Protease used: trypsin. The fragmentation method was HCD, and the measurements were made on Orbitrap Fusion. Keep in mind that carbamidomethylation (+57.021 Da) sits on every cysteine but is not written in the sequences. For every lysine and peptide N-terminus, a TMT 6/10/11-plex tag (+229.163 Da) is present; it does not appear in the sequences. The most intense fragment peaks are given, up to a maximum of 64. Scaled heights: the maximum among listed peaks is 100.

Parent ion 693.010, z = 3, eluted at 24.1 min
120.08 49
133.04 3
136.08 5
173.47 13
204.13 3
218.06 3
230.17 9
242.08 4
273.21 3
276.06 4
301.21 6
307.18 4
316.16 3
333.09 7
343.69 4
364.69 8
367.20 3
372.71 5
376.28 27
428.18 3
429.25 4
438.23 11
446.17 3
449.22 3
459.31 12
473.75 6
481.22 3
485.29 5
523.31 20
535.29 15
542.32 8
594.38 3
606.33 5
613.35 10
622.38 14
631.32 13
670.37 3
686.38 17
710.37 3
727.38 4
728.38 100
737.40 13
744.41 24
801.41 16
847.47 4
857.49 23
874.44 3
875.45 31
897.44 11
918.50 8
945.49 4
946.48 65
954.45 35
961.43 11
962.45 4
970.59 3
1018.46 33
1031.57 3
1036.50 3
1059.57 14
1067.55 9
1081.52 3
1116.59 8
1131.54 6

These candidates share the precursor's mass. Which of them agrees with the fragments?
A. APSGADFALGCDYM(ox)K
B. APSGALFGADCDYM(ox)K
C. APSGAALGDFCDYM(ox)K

Choice A (APSGADFALGCDYM(ox)K).

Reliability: 99%
Identified fragments:
120.08 imm. F
133.04 imm. C(cam)
136.08 imm. Y
218.06 int(GC)
230.17 tag ion
273.21 a(1)
276.06 int(CD)
301.21 b(1)
333.09 int(GCD)
343.69 y(3)²⁺
376.28 y(1)
428.18 int(PSGAD)
446.17 int(LGCD)
449.22 y(5)-CH4SO²⁺
459.31 y(2)-CH4SO
481.22 y(5)²⁺
485.29 b(3)
523.31 y(2)
542.32 b(4)
613.35 b(5)
622.38 y(3)-CH4SO
686.38 y(3)
710.37 b(6)-H2O
728.38 b(6)
737.40 y(4)-CH4SO
801.41 y(4)
875.45 b(7)
897.44 y(5)-CH4SO
918.50 a(8)
946.48 b(8)
954.45 y(6)-CH4SO
961.43 y(5)
1018.46 y(6)
1031.57 a(9)
1059.57 b(9)
1067.55 y(7)-CH4SO
1116.59 b(10)
1131.54 y(7)